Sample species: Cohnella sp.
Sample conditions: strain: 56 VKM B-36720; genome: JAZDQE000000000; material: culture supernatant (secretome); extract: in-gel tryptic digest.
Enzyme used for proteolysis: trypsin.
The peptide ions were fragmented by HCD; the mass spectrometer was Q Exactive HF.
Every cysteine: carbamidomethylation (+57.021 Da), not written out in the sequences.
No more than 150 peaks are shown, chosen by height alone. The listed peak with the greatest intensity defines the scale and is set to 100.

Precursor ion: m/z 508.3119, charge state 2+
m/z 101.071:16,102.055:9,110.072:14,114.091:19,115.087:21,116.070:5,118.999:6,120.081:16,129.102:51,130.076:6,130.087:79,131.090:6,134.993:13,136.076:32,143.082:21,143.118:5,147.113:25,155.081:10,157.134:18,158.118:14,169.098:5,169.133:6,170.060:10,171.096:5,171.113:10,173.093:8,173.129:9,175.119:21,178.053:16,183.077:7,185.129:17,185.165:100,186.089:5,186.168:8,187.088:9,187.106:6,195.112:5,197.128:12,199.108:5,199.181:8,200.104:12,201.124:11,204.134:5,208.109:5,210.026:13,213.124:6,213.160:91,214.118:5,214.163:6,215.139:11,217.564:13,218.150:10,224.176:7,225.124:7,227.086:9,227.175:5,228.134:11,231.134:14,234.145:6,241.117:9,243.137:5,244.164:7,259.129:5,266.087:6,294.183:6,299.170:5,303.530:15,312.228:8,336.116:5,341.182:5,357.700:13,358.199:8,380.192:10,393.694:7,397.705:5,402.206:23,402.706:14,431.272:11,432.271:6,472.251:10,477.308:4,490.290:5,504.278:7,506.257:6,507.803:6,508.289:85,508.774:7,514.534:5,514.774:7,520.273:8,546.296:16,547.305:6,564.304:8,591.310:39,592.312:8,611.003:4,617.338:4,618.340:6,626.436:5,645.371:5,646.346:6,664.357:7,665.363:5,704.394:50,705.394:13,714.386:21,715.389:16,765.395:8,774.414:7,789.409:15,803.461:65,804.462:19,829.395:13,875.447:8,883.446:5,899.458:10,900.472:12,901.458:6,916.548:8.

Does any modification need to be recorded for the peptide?
None to report.

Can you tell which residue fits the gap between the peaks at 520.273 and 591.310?
That is a gap of 71.037, so it matches alanine (A) (residue mass 71.037).

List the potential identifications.
VLVIANTASK
Confidence: 99%
Next best: n/a

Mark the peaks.
129.102 → y1-H2O
130.087 → y1-NH3
131.090 → y1-NH3 isotope
147.113 → y1
185.165 → a2
186.168 → a2 isotope
213.160 → b2
214.163 → b2 isotope
234.145 → y2
299.170 → int. IAN
312.228 → b3
520.273 → y5
591.310 → y6
592.312 → y6 isotope
704.394 → y7
705.394 → y7 isotope
803.461 → y8
804.462 → y8 isotope
916.548 → y9

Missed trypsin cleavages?
Zero missed sites.

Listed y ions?
y1, y2, y5, y6, y7, y8 and y9.

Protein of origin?
Glutathione peroxidase (KB449_10580, A0ABT6TEZ1, Cohnella hashimotonis), residues 25 to 34.

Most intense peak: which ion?
The signal at m/z 185.165 is annotated a2: the first 2 residues (VL), charge 1+, minus CO.